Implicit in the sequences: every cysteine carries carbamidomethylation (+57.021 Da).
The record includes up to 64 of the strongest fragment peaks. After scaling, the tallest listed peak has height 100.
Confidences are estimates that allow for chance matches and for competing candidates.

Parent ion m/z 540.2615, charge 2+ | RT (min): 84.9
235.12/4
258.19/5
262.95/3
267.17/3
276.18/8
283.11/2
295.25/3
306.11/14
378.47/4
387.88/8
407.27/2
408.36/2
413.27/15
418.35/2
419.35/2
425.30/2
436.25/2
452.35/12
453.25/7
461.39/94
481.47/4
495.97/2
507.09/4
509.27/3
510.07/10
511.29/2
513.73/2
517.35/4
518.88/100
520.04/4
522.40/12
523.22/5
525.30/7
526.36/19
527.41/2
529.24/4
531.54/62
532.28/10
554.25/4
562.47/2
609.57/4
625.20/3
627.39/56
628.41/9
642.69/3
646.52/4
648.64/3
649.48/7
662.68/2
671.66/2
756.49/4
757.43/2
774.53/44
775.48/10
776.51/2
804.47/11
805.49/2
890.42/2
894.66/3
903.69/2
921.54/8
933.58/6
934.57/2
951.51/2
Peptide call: [Carbamyl]-DFFTLHEK (prob. 75%); else something else (prob. 25%)
Measured neutral mass: 1078.508 Da
Peak annotations: {"276.18": "y2+", "413.27": "y3+", "526.36": "y4+", "627.39": "y5+", "774.53": "y6+", "387.88": "y6++", "921.54": "y7+", "461.39": "y7++", "306.11": "b2+", "453.25": "b3+", "554.25": "b4+", "804.47": "b6+", "933.58": "b7+", "258.19": "y2-H2O+", "509.27": "y4-NH3+", "756.49": "y6-H2O+", "452.35": "y7-H2O++", "531.54": "precursor-H2O++", "527.41": "y4+ isotope", "628.41": "y5+ isotope", "775.48": "y6+ isotope", "805.49": "b6+ isotope", "934.57": "b7+ isotope"}

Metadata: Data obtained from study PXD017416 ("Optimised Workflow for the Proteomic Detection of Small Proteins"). The specimen is from Bacillus subtilis subsp. subtilis str. 168. The sample: strain: 168 trp+; material: cells; extract: Lys-C digest; method: LTQ Orbitrap Elite, CID. Which fragmentation method? CID. Fragments were measured at unit resolution, so match them within 0.5 m/z.